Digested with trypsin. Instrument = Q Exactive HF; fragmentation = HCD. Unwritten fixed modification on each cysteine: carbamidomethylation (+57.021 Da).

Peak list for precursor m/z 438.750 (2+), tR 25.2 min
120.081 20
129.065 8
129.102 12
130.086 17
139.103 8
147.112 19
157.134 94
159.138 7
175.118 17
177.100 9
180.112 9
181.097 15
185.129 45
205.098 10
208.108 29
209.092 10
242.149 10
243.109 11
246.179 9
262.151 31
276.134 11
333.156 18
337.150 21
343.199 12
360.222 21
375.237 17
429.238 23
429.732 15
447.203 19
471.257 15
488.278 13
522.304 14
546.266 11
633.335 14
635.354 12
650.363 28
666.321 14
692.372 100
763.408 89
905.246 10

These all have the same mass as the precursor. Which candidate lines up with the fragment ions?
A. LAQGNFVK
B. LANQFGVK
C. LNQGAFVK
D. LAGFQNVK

D, i.e. LAGFQNVK.

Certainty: 99%
Identified fragments:
147.112,y1+
246.179,y2+
360.222,y3+
488.278,y4+
635.354,y5+
692.372,y6+
763.408,y7+
185.129,b2+
242.149,b3+
129.102,y1-H2O+
130.086,y1-NH3+
343.199,y3-NH3+
471.257,y4-NH3+
157.134,a2+
129.065,AG internal
177.100,GF-CO internal
205.098,GF internal
243.109,QN internal
276.134,FQ internal
333.156,GFQ internal
120.081,imm(F)